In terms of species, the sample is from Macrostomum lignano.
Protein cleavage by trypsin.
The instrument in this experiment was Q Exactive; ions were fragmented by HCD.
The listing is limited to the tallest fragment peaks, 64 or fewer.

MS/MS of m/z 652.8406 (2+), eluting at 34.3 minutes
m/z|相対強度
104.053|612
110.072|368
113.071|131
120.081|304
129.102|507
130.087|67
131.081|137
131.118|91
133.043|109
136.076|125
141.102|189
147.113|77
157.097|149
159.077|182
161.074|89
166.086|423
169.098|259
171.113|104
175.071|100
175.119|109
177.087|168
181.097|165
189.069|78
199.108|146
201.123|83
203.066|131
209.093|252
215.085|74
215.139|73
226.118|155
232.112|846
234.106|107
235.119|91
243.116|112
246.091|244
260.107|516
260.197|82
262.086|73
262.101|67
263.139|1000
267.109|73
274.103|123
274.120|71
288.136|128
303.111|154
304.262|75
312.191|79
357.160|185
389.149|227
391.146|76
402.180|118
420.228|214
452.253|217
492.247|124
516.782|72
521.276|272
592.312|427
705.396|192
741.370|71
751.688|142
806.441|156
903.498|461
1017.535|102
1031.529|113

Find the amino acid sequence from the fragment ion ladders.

The 2+ precursor at m/z 652.8406 corresponds to a neutral mass of 1303.667 Da.

Stepping through the y ions from the C-terminus, beginning from water plus a proton (19.018):
y1 147.113: +128.095 = K
y2 260.197: +113.084 = L/I
y3 420.228: +160.031 = C(+57.02)
y4 521.276: +101.048 = T
y5 592.312: +71.036 = A
y6 705.396: +113.084 = L/I
y7 806.441: +101.045 = T
y8 903.498: +97.057 = P
y9 1017.535: +114.037 = N
How far from the last y ion to MH+? 287.14 = possibly M + R, or T + W

b ions, from the N-terminus, starting at a proton (1.007):
b? 157.097: +156.090 = possibly R, or G + V
b? 288.136: +131.039 = M
b? 402.180: +114.044 = N

Combined: <156.090>MNPTLATC(+57.02)LK. These steps give only the mass of each gap. Any L could be I.

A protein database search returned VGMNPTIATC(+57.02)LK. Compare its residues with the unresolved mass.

156.090 = VG (calculated 156.090)
Calculated mass 1303.663 Da; observed 1303.667 Da.

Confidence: 0.99
Peak labels: 104.053 -> imm(M); 129.102 -> a(2); 130.087 -> y(1)-NH3; 133.043 -> imm(C(cam)); 147.113 -> y(1); 157.097 -> b(2); 260.197 -> y(2); 288.136 -> b(3); 303.111 -> internal-GMN; 312.191 -> internal-PTI; 402.180 -> b(4); 420.228 -> y(3); 452.253 -> y(8)++; 521.276 -> y(4); 592.312 -> y(5); 705.396 -> y(6); 806.441 -> y(7); 903.498 -> y(8); 1017.535 -> y(9)